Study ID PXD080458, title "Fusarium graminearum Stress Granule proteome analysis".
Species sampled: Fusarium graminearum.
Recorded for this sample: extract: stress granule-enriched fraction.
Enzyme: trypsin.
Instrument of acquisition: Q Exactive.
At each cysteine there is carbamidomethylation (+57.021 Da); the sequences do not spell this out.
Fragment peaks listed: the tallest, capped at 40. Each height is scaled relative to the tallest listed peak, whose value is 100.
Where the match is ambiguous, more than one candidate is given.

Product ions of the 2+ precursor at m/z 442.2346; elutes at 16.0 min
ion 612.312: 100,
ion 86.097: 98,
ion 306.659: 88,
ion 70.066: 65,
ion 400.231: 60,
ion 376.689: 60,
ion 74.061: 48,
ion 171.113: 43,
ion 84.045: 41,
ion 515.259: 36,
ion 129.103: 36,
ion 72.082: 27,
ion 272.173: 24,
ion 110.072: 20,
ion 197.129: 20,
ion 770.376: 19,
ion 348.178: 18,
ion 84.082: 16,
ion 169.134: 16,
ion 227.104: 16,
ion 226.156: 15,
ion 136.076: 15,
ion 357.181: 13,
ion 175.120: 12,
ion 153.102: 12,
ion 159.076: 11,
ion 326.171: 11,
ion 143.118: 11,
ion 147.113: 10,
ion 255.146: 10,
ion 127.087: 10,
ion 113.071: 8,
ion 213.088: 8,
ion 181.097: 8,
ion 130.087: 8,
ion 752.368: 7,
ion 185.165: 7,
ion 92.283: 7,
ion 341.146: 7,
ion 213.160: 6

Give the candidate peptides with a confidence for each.
LGTPDQPR
Confidence in the match: 99%

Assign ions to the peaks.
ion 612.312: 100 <y5>,
ion 86.097: 98 <imm(L/I)>,
ion 306.659: 88 <y5^2>,
ion 70.066: 65 <imm(P)>,
ion 400.231: 60 <y3>,
ion 376.689: 60 <y7-H2O^2>,
ion 74.061: 48 <imm(T)>,
ion 171.113: 43 <b2>,
ion 84.045: 41 <imm(Q-NH3)>,
ion 515.259: 36 <y4>,
ion 129.103: 36 <none>,
ion 72.082: 27 <none>,
ion 272.173: 24 <y2>,
ion 110.072: 20 <none>,
ion 197.129: 20 <none>,
ion 770.376: 19 <y7>,
ion 348.178: 18 <y6-H2O^2>,
ion 84.082: 16 <none>,
ion 169.134: 16 <none>,
ion 227.104: 16 <none>,
ion 226.156: 15 <none>,
ion 136.076: 15 <none>,
ion 357.181: 13 <y6^2>,
ion 175.120: 12 <y1>,
ion 153.102: 12 <b2-H2O>,
ion 159.076: 11 <internal GT>,
ion 326.171: 11 <none>,
ion 143.118: 11 <a2>,
ion 147.113: 10 <none>,
ion 255.146: 10 <y2-NH3>,
ion 127.087: 10 <none>,
ion 113.071: 8 <none>,
ion 213.088: 8 <internal PD>,
ion 181.097: 8 <none>,
ion 130.087: 8 <none>,
ion 752.368: 7 <y7-H2O>,
ion 185.165: 7 <none>,
ion 92.283: 7 <none>,
ion 341.146: 7 <internal PDQ>,
ion 213.160: 6 <none>

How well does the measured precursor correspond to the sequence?
The calculated value is m/z 442.2352, and the resulting error is -1.5 ppm.

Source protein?
Extradiol ring-cleavage dioxygenase class III enzyme subunit B domain-containing protein (FUG_LOCUS477664, A0A2H3HS45, Gibberella zeae), residues 42 to 49.